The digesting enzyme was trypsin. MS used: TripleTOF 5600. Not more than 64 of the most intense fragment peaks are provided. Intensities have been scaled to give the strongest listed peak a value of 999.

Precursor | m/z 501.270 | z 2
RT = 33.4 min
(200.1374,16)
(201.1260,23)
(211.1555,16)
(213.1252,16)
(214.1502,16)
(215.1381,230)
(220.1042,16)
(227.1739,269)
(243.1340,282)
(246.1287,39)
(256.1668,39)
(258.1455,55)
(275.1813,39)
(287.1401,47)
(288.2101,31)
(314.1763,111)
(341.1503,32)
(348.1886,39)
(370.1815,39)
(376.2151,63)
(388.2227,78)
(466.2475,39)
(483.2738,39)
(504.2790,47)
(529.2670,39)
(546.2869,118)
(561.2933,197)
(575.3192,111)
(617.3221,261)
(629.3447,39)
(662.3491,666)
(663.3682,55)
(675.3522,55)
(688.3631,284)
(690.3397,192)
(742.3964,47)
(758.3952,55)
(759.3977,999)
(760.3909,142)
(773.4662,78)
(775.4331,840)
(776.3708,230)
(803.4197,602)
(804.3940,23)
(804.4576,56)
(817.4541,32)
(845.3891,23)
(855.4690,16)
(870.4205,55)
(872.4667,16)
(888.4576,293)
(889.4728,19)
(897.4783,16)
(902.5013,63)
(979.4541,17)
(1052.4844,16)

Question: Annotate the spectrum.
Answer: 546.2869 = y4+ | 617.3221 = y5+ +A | 688.3631 = y6+ +A | 759.3977 = y7+ +A | 888.4576 = y8+ +E | 243.1340 = b2+ +LE | 314.1763 = b3+ +A | 529.2670 = y4-NH3+ | 870.4205 = y8-H2O+ | 215.1381 = a2+

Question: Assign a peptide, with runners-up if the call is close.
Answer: LEAAAEELR - 95%

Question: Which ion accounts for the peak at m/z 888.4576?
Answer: m/z 888.4576 is assigned as y8+, that is, the last 8 residues (EAAAEELR), charge 1+.

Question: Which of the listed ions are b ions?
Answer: b2 and b3.